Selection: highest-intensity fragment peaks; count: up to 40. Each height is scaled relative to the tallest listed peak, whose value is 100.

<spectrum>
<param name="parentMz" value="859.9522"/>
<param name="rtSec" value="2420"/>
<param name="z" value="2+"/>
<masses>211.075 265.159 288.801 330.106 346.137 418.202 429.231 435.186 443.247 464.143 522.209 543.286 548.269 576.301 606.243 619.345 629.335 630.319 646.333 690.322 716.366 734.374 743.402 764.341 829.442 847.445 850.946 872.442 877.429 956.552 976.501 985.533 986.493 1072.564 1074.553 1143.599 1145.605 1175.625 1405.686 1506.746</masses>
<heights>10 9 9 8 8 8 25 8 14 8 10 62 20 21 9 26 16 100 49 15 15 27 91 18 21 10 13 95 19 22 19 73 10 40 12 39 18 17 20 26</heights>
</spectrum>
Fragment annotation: 543.286 y5, 630.319 y6, 743.402 y7, 872.442 y8, 985.533 y9, 1072.564 y10, 1143.599 y11, 1405.686 y13, 1506.746 y14, 429.231 b4, 576.301 b5, 734.374 b7, 847.445 b8, 976.501 b9, 629.335 b6-H2O, 716.366 b7-H2O, 829.442 b8-H2O, 850.946 p-H2O++, 435.186 int(TDFA), 443.247 int(SLEL)
Ranking:
#1 LVTDFASLELSPVDGR | 99%
Molecular formula: C76H123N19O26; Theoretical neutral mass: 1717.8887 Da; Precursor error: +0.7 ppm; Matched intensity: 71%; Order not shown by the fragments: L1-V2, P12-R16

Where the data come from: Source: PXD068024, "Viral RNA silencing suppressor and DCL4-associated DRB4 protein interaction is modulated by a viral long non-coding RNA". Source species: Nicotiana benthamiana. Sample conditions: material: leaf; treatment: TurboID-EYFP-p14 (bait); extract: streptavidin enrichment of biotinylated proteins; dose: 200 µM biotin; time: 40 h post-infiltration plus 6 h biotin; method: timsTOF Pro 2, DDA. Proteins were proteolysed with trypsin.